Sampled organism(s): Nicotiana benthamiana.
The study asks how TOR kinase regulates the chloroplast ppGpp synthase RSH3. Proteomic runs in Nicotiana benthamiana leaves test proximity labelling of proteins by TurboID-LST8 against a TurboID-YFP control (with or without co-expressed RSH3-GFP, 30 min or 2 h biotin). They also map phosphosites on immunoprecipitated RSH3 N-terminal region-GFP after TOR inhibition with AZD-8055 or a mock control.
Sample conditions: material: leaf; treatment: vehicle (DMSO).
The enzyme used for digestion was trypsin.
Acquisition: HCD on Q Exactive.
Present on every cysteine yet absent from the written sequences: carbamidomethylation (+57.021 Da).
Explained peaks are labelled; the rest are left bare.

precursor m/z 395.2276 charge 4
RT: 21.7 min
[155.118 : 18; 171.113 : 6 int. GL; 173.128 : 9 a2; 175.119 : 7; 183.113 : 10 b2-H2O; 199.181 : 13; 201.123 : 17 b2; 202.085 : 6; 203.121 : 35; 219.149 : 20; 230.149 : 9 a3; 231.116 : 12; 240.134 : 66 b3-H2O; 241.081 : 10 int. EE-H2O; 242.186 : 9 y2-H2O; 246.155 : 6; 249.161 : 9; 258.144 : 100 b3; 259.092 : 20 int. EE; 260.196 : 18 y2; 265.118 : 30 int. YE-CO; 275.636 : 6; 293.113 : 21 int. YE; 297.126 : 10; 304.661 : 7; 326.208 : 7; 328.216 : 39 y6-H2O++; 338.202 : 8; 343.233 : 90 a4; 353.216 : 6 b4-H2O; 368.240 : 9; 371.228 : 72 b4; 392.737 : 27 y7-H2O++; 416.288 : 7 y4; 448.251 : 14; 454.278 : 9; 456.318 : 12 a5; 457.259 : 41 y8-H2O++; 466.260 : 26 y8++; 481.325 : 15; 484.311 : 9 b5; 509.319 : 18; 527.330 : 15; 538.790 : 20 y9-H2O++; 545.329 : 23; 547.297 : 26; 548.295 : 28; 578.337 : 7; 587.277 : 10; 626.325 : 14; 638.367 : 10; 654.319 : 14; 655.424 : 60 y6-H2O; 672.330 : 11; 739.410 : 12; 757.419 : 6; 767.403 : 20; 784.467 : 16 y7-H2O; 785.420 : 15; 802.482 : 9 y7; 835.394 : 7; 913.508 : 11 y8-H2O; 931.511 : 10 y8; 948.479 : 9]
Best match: ISGLIYEETRGVLK
Est. probability: 0.99
Competing matches: n/a
Formula: C71H120N18O22; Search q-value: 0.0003; Order not fixed by the main ion series: I1-S2, E8-R10, G11-V12, L13-K14